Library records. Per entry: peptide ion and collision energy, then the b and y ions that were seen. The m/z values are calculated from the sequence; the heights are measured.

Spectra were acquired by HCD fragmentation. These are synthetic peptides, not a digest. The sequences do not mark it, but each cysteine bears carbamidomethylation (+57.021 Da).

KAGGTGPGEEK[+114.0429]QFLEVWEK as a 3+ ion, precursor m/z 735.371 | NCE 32
    462.23/100 [y3]
    950.50/88 [y7]
    803.43/62 [y6]
    884.41/58 [b10]
    561.30/51 [y4]
    690.35/50 [y5]
    755.37/44 [b9]
    1078.56/38 [y8]
    147.11/33 [y1]
    276.16/32 [y2]
    472.25/25 [b6]
    626.33/14 [b8]
    866.93/14 [y13 2+]
    563.78/10 [b11 2+]
    627.81/10 [b12 2+]
    1126.55/10 [b11]
    200.14/9 [b2]
    314.18/9 [b4]
    415.23/9 [b5]
    822.40/9 [b15 2+]
    660.85/8 [y9 2+]
    1320.69/8 [y9]
    701.34/7 [b13 2+]
    757.88/6 [b14 2+]
    871.94/6 [b16 2+]
    569.30/5 [b7]
    945.97/5 [y15 2+]
    257.16/4 [b3]
    895.44/4 [y14 2+]
    1002.99/4 [y17 2+]
    1038.51/4 [y18 2+]
    1254.61/4 [b12]
    539.78/3 [y8 2+]
    974.48/3 [y16 2+]

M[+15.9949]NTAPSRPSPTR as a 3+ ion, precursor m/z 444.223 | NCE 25
    449.25/100 [y8 2+]
    535.29/76 [y10 2+]
    484.77/66 [y9 2+]
    592.31/32 [y11 2+]
    262.09/19 [b2]
    363.13/6 [b3]
    557.30/5 [y5]
    400.72/3 [y7 2+]
    175.12/2 [y1]
    434.17/2 [b4]

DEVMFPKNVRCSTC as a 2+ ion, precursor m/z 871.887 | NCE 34
    344.15/100 [b3]
    245.08/95 [b2]
    1121.52/91 [y9]
    561.26/26 [y9 2+]
    1268.59/23 [y10]
    896.37/15 [y7]
    1399.63/14 [y11]
    179.05/11 [y1]
    475.19/11 [b4]
    634.80/10 [y10 2+]
    1024.47/10 [y8]
    683.26/6 [y5]
    512.74/5 [y8 2+]
    782.33/5 [y6]
    700.32/4 [y11 2+]
    280.10/3 [y2]
    749.85/3 [y12 2+]
    814.37/3 [y13 2+]
    1498.70/2 [y12]
    622.25/1 [b5]

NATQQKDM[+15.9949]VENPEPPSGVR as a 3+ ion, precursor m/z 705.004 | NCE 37
    612.35/100 [y6]
    838.44/31 [y8]
    306.68/22 [y6 2+]
    515.29/16 [y5]
    186.09/9 [b2]
    952.48/9 [y9]
    175.12/6 [y1]
    258.15/5 [y5 2+]
    741.39/5 [y7]
    418.24/4 [y4]
    786.37/4 [b7]
    933.41/3 [b8]
    1081.53/3 [y10]
    287.14/2 [b3]
    415.19/2 [b4]
    467.21/2 [b8 2+]
    543.25/2 [b5]
    751.33/2 [b13 2+]
    1032.48/2 [b9]
    331.21/1 [y3]
    419.72/1 [y8 2+]
    1161.52/1 [b10]
    1275.56/1 [b11]

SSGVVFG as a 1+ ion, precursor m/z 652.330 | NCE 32
    331.16/100 [b4]
    232.09/37 [b3]
    430.23/26 [b5]
    223.11/21 [y2]
    322.18/9 [y3]
    175.07/4 [b2]
    577.30/3 [b6]

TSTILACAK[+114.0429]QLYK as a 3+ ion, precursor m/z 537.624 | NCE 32
    1095.56/100 [y8]
    1024.52/88 [y7]
    189.09/73 [b2]
    864.49/72 [y6]
    310.18/70 [y2]
    604.83/69 [y9 2+]
    147.11/59 [y1]
    793.46/55 [y5]
    551.32/53 [y4]
    512.77/51 [y7 2+]
    1208.65/51 [y9]
    548.28/50 [y8 2+]
    423.26/27 [y3]
    661.37/13 [y10 2+]
    290.13/10 [b3]
    711.89/9 [y11 2+]
    403.22/8 [b4]
    516.30/7 [b5]
    397.23/6 [y5 2+]
    432.75/5 [y6 2+]

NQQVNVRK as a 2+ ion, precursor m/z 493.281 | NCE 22
    743.45/100 [y6]
    243.11/66 [b2]
    615.39/36 [y5]
    436.26/34 [y7 2+]
    516.33/31 [y4]
    371.17/20 [b3]
    470.24/15 [b4]
    303.21/12 [y2]
    839.45/11 [b7]
    147.11/8 [y1]
    372.23/8 [y6 2+]
    402.28/3 [y3]
    420.23/3 [b7 2+]
    683.35/3 [b6]

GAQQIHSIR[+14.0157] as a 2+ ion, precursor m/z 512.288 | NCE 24
    526.31/100 [y4]
    639.39/48 [y5]
    767.45/40 [y6]
    448.26/37 [y7 2+]
    385.18/28 [b4]
    389.25/27 [y3]
    257.12/24 [b3]
    498.27/15 [b5]
    635.33/15 [b6]
    189.13/13 [y1]
    129.07/10 [b2]
    483.78/10 [y8 2+]
    302.22/7 [y2]
    384.23/4 [y6 2+]
    722.36/2 [b7]

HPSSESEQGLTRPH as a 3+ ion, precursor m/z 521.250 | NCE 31
    680.38/100 [y6]
    510.28/71 [y4]
    235.12/50 [b2]
    712.84/33 [y13 2+]
    754.30/29 [b7]
    625.26/25 [b6]
    538.23/24 [b5]
    623.36/24 [y5]
    808.44/18 [y7]
    253.13/15 [y2]
    340.70/15 [y6 2+]
    939.38/15 [b9]
    409.23/12 [y3]
    404.72/11 [y7 2+]
    664.32/10 [y12 2+]
    156.08/9 [y1]
    470.19/9 [b9 2+]
    703.84/9 [b13 2+]
    312.18/8 [y5 2+]
    377.65/8 [b7 2+]
    655.31/8 [b12 2+]
    255.64/5 [y4 2+]
    441.68/4 [b8 2+]
    620.80/4 [y11 2+]
    882.36/4 [b8]
    512.76/3 [y9 2+]
    313.13/2 [b6 2+]
    322.15/2 [b3]
    409.18/2 [b4]
    469.25/2 [y8 2+]
    937.48/2 [y8]
    1024.52/2 [y9]
    577.28/1 [y10 2+]

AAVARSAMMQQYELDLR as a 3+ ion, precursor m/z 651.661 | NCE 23
    808.42/100 [y6]
    645.36/74 [y5]
    758.40/74 [b8]
    889.44/52 [b9]
    936.48/51 [y7]
    573.28/44 [b11 2+]
    288.20/34 [y2]
    516.31/32 [y4]
    1017.50/30 [b10]
    627.36/26 [b7]
    905.95/26 [y15 2+]
    509.25/24 [b10 2+]
    403.23/21 [y3]
    654.81/17 [b12 2+]
    856.42/17 [y14 2+]
    1145.56/17 [b11]
    143.08/14 [b2]
    1064.54/14 [y8]
    404.71/11 [y6 2+]
    379.70/10 [b8 2+]
    445.22/10 [b9 2+]
    468.74/10 [y7 2+]
    242.15/9 [b3]
    719.33/9 [b13 2+]
    532.77/8 [y8 2+]
    598.29/8 [y9 2+]
    469.29/6 [b5]
    175.12/3 [y1]
    556.32/3 [b6]
    663.81/3 [y10 2+]
    820.90/3 [y13 2+]

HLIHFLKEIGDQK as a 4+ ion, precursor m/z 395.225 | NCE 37
    251.15/100 [b2]
    364.23/49 [b3]
    501.29/38 [b4]
    447.22/28 [y4]
    275.17/19 [y2]
    147.11/15 [y1]
    324.68/15 [b5 2+]
    648.36/15 [b5]
    761.45/10 [b6]
    539.30/9 [y9 2+]
    560.30/8 [y5]
    390.20/5 [y3]
    381.23/4 [b6 2+]
    509.80/4 [b8 2+]
    689.35/4 [y6]
    340.20/3 [b8 3+]
    817.44/3 [y7]
    409.22/2 [y7 2+]
    445.27/2 [b7 2+]

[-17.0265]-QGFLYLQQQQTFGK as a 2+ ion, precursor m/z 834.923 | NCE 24
    429.21/100 [b4]
    592.28/95 [b5]
    1077.57/83 [y9]
    964.48/70 [y8]
    836.43/63 [y7]
    204.13/50 [y2]
    705.36/34 [b6]
    351.20/27 [y3]
    1240.63/27 [y10]
    452.25/26 [y4]
    708.37/25 [y6]
    620.82/24 [y10 2+]
    580.31/16 [y5]
    147.11/13 [y1]
    677.36/13 [y11 2+]
    961.48/7 [b8]
    482.75/6 [y8 2+]

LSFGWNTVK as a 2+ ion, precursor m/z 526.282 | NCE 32
    851.44/100 [y7]
    704.37/94 [y6]
    938.47/81 [y8]
    201.12/46 [b2]
    647.35/27 [y5]
    147.11/18 [y1]
    426.22/17 [y7 2+]
    461.27/17 [y4]
    347.23/10 [y3]
    246.18/7 [y2]